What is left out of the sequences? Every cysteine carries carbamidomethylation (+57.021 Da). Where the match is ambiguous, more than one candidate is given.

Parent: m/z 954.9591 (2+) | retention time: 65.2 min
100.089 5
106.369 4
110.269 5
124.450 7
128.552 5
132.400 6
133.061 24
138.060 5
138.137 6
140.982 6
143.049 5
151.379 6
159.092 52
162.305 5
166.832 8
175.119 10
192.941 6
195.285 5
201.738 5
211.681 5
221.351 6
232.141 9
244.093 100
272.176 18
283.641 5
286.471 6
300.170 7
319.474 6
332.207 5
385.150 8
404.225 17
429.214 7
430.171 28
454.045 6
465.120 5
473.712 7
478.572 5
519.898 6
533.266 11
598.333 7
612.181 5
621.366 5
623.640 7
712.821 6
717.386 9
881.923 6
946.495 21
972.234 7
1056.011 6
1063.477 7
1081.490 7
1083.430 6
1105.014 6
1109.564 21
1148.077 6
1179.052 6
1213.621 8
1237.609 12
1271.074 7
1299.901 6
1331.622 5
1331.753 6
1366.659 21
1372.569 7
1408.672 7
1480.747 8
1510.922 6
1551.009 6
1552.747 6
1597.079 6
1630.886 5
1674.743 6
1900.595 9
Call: DQWLEQYTQAIETAGR
Confidence: 0.99
Next best: n/a
Molecular formula: C83H125N23O29; Share of listed intensity explained: 48%; Protein: Lymphocyte-specific protein 1 (LSP1, P33241); Taxon: Homo sapiens
Matched peaks: [(244.093, "b2"), (159.092, "imm(W)"), (430.171, "b3"), (1109.564, "y10"), (1366.659, "y12"), (946.495, "y9"), (272.176, "int. WL-CO"), (404.225, "y4"), (1237.609, "y11"), (533.266, "y5"), (175.119, "y1"), (717.386, "y7"), (232.141, "y2"), (429.214, "int. WLE"), (300.170, "int. WL")]

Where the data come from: The biological source of the sample is Homo sapiens. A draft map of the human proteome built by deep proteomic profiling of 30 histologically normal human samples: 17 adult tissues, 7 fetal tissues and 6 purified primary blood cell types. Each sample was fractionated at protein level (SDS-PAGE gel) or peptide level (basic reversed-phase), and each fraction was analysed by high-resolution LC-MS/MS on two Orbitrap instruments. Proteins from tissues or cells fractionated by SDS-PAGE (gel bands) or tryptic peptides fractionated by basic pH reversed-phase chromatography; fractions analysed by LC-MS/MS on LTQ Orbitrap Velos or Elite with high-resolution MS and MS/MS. Ion dissociation was performed by HCD.